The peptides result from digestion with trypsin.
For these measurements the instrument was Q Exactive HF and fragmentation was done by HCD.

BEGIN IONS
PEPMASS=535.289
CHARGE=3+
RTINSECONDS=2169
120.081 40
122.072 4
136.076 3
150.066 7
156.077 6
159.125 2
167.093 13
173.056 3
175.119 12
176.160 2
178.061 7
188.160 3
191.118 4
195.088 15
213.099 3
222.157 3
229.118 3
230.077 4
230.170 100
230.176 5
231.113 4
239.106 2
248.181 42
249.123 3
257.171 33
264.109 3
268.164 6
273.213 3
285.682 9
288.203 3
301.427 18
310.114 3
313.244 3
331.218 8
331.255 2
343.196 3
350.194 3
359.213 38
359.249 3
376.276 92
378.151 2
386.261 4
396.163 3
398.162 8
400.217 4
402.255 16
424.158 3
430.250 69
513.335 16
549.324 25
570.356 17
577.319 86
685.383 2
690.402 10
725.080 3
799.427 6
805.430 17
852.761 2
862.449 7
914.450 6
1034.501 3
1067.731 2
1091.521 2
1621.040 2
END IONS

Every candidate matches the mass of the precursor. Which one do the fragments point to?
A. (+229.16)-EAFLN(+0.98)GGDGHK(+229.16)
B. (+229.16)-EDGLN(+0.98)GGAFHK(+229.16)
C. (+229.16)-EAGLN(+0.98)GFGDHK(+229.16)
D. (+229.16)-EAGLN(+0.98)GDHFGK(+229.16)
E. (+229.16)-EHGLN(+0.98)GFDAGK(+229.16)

Answer: A
Per candidate, the matched b and y ions number 18 for A, 5 for B, 8 for C, 3 for D and 2 for E.

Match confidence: 0.99
Interpreted peaks: intact tag at 230.170, y1 at 376.276, b3 at 577.319, b2 at 430.250, F immonium at 120.081, b1 at 359.213, y2^2 at 257.171, a3 at 549.324, y3 at 570.356, b5 at 805.430, y2 at 513.335, a2 at 402.255, internal GH at 195.088, internal GH-CO at 167.093, b4 at 690.402, y3^2 at 285.682, a1 at 331.218, b6 at 862.449, y6 at 799.427, y7 at 914.450, y6^2 at 400.217, internal N(+0.98)GG at 230.077, internal LN(+0.98) at 229.118, internal N(+0.98)G at 173.056, y1-NH3 at 359.249, y4^2 at 343.196, b8 at 1034.501, internal DGH at 310.114, b9 at 1091.521, y4 at 685.383